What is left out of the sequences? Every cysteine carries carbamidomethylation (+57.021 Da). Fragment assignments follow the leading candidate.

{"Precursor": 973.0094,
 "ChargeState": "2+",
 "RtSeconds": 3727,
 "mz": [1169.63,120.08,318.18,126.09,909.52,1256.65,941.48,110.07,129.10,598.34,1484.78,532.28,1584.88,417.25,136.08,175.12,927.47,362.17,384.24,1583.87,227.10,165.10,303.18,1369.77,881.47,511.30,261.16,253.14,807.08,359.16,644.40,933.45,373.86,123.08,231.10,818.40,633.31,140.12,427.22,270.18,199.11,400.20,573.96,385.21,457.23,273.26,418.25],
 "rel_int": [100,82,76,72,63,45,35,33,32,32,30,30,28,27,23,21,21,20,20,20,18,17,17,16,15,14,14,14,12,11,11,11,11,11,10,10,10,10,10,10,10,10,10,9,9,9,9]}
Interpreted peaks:
261.16 y2
511.30 y4
598.34 y5
909.52 y8
1169.63 y10
1256.65 y11
1369.77 y12
1484.78 y13
1583.87 y14
362.17 b2
129.10 y1-H2O
199.11 int PT
110.07 imm(H)
120.08 imm(F)
136.08 imm(Y)
1584.88 y14 isotope
Suggested sequence: FK[Malonyl]VDLSPYPTISHINK
Conf.: near certain
Mods: malonylation on K2
Theoretical neutral mass: 1943.9993 Da
Error: +2.6 ppm
Cleavages seen: 9 of 15
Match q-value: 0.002
Protein's organism: Mus musculus

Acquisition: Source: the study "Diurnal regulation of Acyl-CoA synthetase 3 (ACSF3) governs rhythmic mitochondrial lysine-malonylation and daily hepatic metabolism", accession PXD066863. Sample source (organism): Mus musculus. Sample details: material: liver; genotype: Acsf3 knockdown (sh-Acsf3); time: 21 hour; extract: anti-malonyl-lysine antibody enrichment; spike-in: heavy SILAC liver reference mix. Digestion was done with trypsin. Fragmentation by HCD; spectra measured on Orbitrap Exploris 480.